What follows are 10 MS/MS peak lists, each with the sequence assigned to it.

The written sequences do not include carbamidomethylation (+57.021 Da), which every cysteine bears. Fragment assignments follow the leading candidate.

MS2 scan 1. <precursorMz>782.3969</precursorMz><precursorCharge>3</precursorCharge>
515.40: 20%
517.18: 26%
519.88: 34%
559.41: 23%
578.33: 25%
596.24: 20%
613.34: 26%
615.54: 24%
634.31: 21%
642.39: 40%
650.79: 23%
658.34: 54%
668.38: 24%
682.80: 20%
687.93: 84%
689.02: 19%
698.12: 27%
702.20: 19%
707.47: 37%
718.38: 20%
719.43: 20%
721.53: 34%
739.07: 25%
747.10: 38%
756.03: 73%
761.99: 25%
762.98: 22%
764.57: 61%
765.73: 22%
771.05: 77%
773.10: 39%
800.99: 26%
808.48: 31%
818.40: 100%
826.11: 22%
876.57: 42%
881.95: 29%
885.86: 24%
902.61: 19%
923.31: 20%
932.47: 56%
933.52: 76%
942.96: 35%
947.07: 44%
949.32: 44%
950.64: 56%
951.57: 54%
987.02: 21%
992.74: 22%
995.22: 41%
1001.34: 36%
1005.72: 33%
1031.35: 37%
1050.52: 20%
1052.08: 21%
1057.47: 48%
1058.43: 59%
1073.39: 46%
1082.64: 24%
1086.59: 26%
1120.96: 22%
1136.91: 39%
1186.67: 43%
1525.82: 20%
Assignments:
559.41 y5+
596.24 b5-NH3+
613.34 b5+
650.79 b12++
658.34 y6+
707.47 b13++
764.57 b14++
800.99 y15-H2O++
818.40 y7+
932.47 y8+
987.02 y18-H2O++
1001.34 b18++
1057.47 b19++
1186.67 b11+
Possible sequences:
1. KILEENSSGDLNINCVDVLGR	very high, 99%

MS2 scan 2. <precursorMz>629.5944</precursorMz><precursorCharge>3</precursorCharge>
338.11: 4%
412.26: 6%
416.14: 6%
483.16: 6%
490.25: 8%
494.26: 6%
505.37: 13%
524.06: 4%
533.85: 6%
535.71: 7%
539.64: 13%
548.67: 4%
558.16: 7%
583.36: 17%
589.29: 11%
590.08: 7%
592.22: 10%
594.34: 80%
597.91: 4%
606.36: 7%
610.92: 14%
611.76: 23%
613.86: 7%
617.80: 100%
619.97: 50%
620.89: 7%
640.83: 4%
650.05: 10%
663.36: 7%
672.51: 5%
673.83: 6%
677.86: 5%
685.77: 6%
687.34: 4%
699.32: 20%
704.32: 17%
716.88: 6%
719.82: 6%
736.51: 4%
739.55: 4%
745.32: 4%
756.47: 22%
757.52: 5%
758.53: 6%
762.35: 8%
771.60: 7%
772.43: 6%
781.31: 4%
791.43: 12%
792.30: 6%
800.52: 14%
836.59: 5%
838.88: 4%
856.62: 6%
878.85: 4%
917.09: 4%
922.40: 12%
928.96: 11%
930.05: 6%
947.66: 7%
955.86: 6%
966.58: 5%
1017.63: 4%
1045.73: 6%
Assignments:
490.25 y4+
505.37 b8++
539.64 b9-H2O++
583.36 b10-H2O++
589.29 y5+
592.22 b10++
650.05 b11++
663.36 b5+
699.32 b12++
704.32 y6+
791.43 y7+
792.30 y7+ M+1
800.52 b14++
922.40 b7+
Possible sequences:
1. CNCVECVSSSDVDSLR	high, 90%

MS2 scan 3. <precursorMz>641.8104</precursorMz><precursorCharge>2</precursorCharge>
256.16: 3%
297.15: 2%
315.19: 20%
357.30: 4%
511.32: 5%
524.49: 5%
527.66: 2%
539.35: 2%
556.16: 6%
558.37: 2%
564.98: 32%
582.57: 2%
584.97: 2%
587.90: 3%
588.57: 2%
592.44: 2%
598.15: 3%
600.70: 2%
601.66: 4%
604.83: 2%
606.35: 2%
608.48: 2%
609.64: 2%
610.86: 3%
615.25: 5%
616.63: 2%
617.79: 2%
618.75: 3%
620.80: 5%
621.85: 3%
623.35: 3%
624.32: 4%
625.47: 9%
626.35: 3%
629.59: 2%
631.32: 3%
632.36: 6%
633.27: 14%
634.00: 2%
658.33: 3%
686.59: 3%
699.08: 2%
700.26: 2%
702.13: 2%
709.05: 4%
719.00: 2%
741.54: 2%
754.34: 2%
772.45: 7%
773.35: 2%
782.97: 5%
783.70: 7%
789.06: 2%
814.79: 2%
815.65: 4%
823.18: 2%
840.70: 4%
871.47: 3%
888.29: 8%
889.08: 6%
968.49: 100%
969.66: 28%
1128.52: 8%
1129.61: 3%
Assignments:
315.19 b3+
511.32 b5+
524.49 y4+
564.98 y9++
625.47 y5+
626.35 y5+ M+1
658.33 b6+
741.54 b7-H2O+
772.45 y6+
773.35 y6+ M+1
871.47 y7+
968.49 y8+
969.66 y8+ M+1
1128.52 y9+
1129.61 y9+ M+1
Possible sequences:
1. GPCPVFTETFK	very high, 99%

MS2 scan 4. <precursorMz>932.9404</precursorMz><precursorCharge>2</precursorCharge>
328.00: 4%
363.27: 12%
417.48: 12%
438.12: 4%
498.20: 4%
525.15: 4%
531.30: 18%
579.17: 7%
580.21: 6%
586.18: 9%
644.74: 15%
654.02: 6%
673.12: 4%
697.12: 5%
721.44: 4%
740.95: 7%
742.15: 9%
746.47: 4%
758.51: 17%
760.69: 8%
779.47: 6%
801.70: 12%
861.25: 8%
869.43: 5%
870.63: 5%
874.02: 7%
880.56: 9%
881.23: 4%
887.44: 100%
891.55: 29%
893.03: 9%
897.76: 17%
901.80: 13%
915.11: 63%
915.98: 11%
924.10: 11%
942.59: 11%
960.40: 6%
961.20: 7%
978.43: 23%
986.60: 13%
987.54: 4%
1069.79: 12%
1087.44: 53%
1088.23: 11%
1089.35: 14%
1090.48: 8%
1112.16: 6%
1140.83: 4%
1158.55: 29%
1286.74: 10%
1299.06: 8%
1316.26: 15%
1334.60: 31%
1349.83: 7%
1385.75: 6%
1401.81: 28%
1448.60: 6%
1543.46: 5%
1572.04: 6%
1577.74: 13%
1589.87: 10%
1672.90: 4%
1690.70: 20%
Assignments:
363.27 b3+
417.48 y3+
531.30 y4+
579.17 b5+
758.51 y6+
861.25 b8-H2O+
869.43 y7-H2O+
870.63 y7-NH3+
887.44 y7+
924.10 p-H2O++
960.40 b9-H2O+
978.43 b9+
986.60 y8+
987.54 y8+ M+1
1087.44 y9+
1089.35 b10-H2O+
1140.83 y10-H2O+
1158.55 y10+
1286.74 y11+
1334.60 b12+
1401.81 y12+
1448.60 b13+
1577.74 b14+
1589.87 y14+
1672.90 b15-H2O+
1690.70 b15+
Possible sequences:
1. M[Oxidation]QSTDQATVENLNELR	very high, 99%

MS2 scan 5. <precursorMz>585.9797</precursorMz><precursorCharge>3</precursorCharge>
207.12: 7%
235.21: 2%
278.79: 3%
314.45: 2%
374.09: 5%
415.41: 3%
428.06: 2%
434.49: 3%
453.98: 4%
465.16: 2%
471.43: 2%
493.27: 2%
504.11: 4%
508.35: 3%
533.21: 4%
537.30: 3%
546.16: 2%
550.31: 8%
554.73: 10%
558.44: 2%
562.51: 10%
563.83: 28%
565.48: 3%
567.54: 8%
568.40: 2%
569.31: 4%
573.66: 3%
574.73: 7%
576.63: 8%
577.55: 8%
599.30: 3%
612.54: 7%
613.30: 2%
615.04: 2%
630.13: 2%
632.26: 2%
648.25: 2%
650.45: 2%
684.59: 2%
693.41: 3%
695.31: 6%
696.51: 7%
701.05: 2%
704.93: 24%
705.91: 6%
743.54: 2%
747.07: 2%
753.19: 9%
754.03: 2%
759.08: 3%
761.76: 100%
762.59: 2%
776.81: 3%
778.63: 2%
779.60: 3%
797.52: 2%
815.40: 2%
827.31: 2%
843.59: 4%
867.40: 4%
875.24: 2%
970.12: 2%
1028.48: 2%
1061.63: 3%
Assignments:
207.12 a2+
533.21 b5+
554.73 y10-NH3++
562.51 y15+++ or y10++
632.26 b6+
695.31 y6+
704.93 y13++
753.19 y14-NH3++
761.76 y14++
867.40 y8+
Possible sequences:
1. AYLNAVEKGDYASVKK	very high, 99%

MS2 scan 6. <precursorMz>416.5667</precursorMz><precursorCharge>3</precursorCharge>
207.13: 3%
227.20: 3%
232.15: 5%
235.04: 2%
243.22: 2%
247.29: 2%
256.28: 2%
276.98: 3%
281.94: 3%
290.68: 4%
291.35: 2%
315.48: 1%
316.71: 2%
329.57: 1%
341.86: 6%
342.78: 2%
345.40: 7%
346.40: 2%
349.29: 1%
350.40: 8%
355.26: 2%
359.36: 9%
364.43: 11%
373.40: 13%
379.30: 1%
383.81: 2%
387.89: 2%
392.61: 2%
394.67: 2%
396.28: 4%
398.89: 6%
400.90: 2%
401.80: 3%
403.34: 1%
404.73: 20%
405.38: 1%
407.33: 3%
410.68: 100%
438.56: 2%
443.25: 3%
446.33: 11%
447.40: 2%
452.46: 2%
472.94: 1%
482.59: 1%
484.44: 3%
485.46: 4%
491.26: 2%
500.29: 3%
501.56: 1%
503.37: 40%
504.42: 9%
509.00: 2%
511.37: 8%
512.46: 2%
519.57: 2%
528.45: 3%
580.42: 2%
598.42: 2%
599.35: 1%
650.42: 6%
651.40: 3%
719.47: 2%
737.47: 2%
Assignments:
232.15 y2+
345.40 y3+
364.43 b6-H2O++ or b3-H2O+
373.40 b6++
401.80 b7++
410.68 p-H2O+++
446.33 y4+
447.40 y4+ M+1
503.37 y5+
504.42 y5+ M+1
511.37 b4+
512.46 b4+ M+1
580.42 b5-H2O+
650.42 y6+
651.40 y6+ M+1
737.47 y7+
Possible sequences:
1. RKPESFGTIGR	very high, 99%

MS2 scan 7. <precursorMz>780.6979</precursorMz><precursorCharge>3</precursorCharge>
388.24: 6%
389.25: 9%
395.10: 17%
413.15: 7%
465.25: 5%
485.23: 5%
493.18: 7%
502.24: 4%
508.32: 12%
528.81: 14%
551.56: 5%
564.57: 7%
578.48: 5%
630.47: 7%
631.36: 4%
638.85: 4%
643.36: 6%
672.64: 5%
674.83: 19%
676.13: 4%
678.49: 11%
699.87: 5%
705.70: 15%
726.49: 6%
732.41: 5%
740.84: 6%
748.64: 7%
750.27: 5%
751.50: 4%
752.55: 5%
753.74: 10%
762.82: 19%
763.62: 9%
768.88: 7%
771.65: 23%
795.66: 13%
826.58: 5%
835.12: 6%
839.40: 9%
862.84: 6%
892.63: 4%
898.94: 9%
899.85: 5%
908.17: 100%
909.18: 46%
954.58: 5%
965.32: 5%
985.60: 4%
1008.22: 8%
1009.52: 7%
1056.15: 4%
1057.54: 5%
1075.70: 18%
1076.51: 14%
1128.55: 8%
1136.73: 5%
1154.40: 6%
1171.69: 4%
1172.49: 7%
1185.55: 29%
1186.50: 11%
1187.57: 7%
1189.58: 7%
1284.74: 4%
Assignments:
395.10 b4-H2O+
413.15 b4+
465.25 y4+
508.32 b5-H2O+
528.81 b10++
678.49 y12++
705.70 y19+++
795.66 y14++
839.40 y7+
898.94 y16-H2O++
908.17 y16++
985.60 b9+
1008.22 y18++
1057.54 y19++
1128.55 y9+
1185.55 y10+
1186.50 y10+ M+1
1284.74 y11+
Possible sequences:
1. [Gln->pyro-Glu]-QDVSLPKPHAVGCECTLCSAK	very high, 99%

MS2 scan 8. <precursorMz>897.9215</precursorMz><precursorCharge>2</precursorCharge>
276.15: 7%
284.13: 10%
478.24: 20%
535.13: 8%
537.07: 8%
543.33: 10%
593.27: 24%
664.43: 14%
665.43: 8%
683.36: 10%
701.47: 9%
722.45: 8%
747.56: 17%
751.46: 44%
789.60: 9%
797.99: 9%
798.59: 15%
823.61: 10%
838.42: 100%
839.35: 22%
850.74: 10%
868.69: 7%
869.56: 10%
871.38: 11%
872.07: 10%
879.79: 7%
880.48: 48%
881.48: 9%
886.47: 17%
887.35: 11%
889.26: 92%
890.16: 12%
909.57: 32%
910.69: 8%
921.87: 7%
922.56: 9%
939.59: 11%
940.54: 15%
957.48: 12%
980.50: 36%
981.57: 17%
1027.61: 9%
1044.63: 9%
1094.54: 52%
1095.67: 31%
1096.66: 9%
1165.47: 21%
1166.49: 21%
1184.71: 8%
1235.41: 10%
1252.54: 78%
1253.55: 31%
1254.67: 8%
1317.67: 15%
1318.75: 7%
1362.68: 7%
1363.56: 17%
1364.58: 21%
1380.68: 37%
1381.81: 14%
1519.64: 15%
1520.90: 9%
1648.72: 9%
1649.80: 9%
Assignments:
276.15 y2+
284.13 b3-H2O+
478.24 y4+
543.33 b5+
593.27 y5+
664.43 y6+
665.43 y6+ M+1
683.36 b7-H2O+
701.47 b7+
747.56 y15++
751.46 y7+
797.99 y16++
838.42 y8+
839.35 y8+ M+1
868.69 b9-H2O+
869.56 b9-NH3+
886.47 b9+
887.35 b9+ M+1
889.26 p-H2O++
909.57 y9+
910.69 y9+ M+1
939.59 b10-H2O+
940.54 b10-NH3+
957.48 b10+
980.50 y10+
981.57 y10+ M+1
1027.61 b11-NH3+
1044.63 b11+
1094.54 y11+
1095.67 y11+ M+1
1165.47 y12+
1184.71 b13-H2O+
1252.54 y13+
1253.55 y13+ M+1
1317.67 b14+
1318.75 b14+ M+1
1362.68 y14-H2O+
1363.56 y14-NH3+
1380.68 y14+
1381.81 y14+ M+1
1519.64 b16+
1648.72 b17+
1649.80 b17+ M+1
Possible sequences:
1. LSTIQSANAASSADSDEK	very high, 99%

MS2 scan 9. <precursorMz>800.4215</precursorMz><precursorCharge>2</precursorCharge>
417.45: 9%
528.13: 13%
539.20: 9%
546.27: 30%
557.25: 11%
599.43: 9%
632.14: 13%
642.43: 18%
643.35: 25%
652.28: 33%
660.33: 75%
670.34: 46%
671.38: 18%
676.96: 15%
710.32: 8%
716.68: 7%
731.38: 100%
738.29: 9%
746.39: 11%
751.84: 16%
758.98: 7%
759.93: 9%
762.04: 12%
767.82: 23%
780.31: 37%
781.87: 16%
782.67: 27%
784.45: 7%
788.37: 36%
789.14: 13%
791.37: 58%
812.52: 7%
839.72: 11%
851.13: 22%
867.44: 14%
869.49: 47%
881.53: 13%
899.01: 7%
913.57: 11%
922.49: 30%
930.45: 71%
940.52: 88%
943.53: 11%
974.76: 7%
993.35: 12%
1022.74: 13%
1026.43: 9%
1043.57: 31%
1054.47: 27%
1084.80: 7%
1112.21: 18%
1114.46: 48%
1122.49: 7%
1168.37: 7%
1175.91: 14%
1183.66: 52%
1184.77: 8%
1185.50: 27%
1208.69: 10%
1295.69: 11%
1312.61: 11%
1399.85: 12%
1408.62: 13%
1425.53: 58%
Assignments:
539.20 b6-H2O+
546.27 y4+
557.25 b6+
643.35 y5-NH3+
652.28 b7-H2O+
660.33 y5+
670.34 b7+
671.38 b7+ M+1
731.38 y6+
784.45 y7-H2O+
791.37 p-H2O++
869.49 b9+
922.49 b10-H2O+
930.45 y8+
940.52 b10+
1043.57 y9+
1054.47 b11+
1114.46 y10+
1183.66 b12+
1184.77 b12+ M+1
1185.50 y11+
1295.69 b13-NH3+
1312.61 b13+
1399.85 y13+
1408.62 b14-NH3+
Possible sequences:
1. AETLAALQAANEELR	very high, 99%

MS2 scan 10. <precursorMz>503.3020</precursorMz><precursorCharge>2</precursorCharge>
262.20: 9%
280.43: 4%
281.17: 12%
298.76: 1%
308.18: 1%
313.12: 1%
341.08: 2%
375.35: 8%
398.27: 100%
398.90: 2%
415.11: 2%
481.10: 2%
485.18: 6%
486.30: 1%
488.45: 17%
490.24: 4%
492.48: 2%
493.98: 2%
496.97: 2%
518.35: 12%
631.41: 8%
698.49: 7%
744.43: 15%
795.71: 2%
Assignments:
262.20 y2+
308.18 b3+
375.35 y3+
398.27 y7++
488.45 y4+
518.35 b5+
631.41 b6+
698.49 y6+
744.43 b7+
Possible sequences:
1. [Gln->pyro-Glu]-QVPPILLDK	very high, 99%

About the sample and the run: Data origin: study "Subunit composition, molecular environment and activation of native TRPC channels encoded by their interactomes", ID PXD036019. The study covers Mus musculus and Rattus norvegicus. The protein sample was treated with trypsin for digestion. The fragment scans are low resolution (about ±0.5 m/z).